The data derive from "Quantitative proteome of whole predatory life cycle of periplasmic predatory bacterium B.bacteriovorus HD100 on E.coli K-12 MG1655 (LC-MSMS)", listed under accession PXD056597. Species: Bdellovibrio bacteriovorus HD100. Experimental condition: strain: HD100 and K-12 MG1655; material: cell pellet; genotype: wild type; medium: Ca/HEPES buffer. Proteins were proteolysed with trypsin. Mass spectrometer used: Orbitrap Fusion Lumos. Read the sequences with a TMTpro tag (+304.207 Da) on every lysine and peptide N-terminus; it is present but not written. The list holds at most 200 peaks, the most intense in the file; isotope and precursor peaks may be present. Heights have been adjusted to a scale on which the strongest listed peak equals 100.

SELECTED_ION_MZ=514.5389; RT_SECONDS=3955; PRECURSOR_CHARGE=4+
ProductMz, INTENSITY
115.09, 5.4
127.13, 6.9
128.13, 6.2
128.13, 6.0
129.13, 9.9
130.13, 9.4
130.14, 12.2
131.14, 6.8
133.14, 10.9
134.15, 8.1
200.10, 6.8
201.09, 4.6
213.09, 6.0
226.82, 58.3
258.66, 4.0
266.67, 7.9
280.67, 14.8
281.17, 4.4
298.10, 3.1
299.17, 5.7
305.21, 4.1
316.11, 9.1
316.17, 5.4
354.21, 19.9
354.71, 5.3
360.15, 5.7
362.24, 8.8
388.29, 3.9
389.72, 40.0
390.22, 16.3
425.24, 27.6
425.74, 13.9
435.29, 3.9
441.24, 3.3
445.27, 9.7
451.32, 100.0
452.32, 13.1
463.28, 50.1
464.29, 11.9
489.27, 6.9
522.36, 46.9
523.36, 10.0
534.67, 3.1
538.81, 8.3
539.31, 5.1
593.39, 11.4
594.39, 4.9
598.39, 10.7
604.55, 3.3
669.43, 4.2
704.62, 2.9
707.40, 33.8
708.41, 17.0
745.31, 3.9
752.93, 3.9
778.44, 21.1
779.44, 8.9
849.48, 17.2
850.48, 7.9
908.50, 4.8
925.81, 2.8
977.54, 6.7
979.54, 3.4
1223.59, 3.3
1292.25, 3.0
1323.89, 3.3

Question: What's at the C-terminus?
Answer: K, that is, lysine.

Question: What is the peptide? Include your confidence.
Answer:
  GTPFAAQVAAEDAAK, firm

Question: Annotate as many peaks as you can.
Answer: y1 = 451.32 | y2 = 522.36 | y3 = 593.39 | y6 = 908.50 | y7 = 979.54 | b1 = 362.24 | b2 = 463.28 | b4 = 707.40 | b5 = 778.44 | b6 = 849.48 | b7 = 977.54 | b2-H2O = 445.27 | a2 = 435.29 | int AQ = 200.10 | int AE = 201.09 | int AED-H2O = 298.10 | int AQV = 299.17 | int AED = 316.11 | int PFA = 316.17 | whole tag = 305.21 | reporter = 127.13 | reporter = 128.13 | reporter = 128.13 | reporter = 129.13 | reporter = 130.13 | reporter = 130.14 | reporter = 131.14 | reporter = 133.14 | reporter = 134.15 | y1 isotope = 452.32 | b2 isotope = 464.29 | y2 isotope = 523.36 | y3 isotope = 594.39 | b5 isotope = 779.44 | b6 isotope = 850.48